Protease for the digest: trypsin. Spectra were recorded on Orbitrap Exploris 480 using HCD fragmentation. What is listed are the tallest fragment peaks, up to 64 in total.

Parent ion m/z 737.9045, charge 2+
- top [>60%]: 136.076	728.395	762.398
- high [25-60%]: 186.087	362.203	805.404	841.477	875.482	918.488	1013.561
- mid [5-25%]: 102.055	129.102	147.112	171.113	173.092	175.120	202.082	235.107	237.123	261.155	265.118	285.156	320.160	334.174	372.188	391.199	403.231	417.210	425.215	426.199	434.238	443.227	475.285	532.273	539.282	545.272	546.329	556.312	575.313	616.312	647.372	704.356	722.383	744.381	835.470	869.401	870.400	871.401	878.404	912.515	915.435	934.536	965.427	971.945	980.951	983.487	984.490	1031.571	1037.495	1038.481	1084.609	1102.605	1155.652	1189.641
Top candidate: GVYAATALPVEGAQK
Chance of being right: 90%
Could also be: ANVSAIITETGAAGAK at M+1, probability 5%
The evidence is split between these peptides.
Mods: none
Calculated monoisotopic mass: 1473.7827 Da
Bond coverage: 9 of 14
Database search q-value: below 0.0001
Neutral mass: 1473.794 Da
Order not shown by the fragments: G1-Y3, P9-V10, G12-Q14
What each peak is for the first candidate: 102.055 -> imm E; 129.102 -> a(2); 136.076 -> imm Y; 147.112 -> y(1); 320.160 -> b(3); 391.199 -> b(4); 403.231 -> y(4); 532.273 -> y(5); 545.272 -> b(6)-H2O; 616.312 -> b(7)-H2O; 728.395 -> y(7); 841.477 -> y(8); 912.515 -> y(9); 1013.561 -> y(10); 1084.609 -> y(11)
Probable co-eluting peptide: LGYTASVNAHKGDTNTESNLIDTAITNK, charge 4, m/z 737.87; its peaks: 171.113 -> b(2); 261.155 -> y(2); 334.174 -> b(3); 362.203 -> y(3); 475.285 -> y(4); 546.329 -> y(5); 647.372 -> y(6); 762.398 -> y(7); 875.482 -> y(8); 1102.605 -> y(10); 1189.641 -> y(11)